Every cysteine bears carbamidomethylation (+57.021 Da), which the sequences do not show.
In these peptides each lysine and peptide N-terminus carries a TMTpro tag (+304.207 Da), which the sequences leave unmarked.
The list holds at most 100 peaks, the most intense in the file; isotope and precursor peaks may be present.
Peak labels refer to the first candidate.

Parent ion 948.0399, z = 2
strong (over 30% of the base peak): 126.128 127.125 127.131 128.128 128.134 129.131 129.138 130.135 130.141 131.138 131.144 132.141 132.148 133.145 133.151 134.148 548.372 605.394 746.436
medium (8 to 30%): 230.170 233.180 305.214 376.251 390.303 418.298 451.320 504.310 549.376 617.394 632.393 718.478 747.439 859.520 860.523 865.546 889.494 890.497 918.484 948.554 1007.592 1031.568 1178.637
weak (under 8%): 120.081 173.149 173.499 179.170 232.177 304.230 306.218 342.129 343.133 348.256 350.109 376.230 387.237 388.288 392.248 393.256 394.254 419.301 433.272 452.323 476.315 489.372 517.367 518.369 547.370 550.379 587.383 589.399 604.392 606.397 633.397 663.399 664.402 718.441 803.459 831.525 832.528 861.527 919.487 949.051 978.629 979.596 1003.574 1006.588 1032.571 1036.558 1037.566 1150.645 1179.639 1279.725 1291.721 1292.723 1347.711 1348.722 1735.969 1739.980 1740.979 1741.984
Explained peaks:
120.081  imm(F)
126.128  tag reporter
127.125  tag reporter
127.131  tag reporter
128.128  tag reporter
128.134  tag reporter
129.131  tag reporter
129.138  tag reporter
130.135  tag reporter
130.141  tag reporter
131.138  tag reporter
131.144  tag reporter
132.141  tag reporter
132.148  tag reporter
133.145  tag reporter
133.151  tag reporter
134.148  tag reporter
305.214  whole tag
306.218  whole tag+i
342.129  internal-PED
390.303  a1
418.298  b1
419.301  b1+i
451.320  y1
452.323  y1+i
489.372  a2
517.367  b2
518.369  b2+i
548.372  y2
549.376  y2+i
550.379  y2+2i
632.393  b3
633.397  b3+i
663.399  y3
664.402  y3+i
718.441  a4
746.436  b4
747.439  b4+i
831.525  a5
832.528  a5+i
859.520  b5
860.523  b5+i
861.527  b5+2i
889.494  y5
890.497  y5+i
1006.588  b6
1007.592  b6+i
1036.558  y6
1347.711  b9
Possible sequences:
* LVDNIFPEDPK (prob. 0.99)
Calculated mass: 1894.0697 Da
Error: -2.4 ppm
Matched intensity: 76%
From protein: EFR3 homolog A (Efr3a, A0ABK0LXL3)
Position in protein: 46-56
Observed mass: 1894.065 Da

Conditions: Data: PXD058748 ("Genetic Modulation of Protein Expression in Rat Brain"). The sample analysed here came from Rattus norvegicus. The digest was prepared with trypsin. The instrument was Orbitrap Fusion, and the fragmentation method was HCD.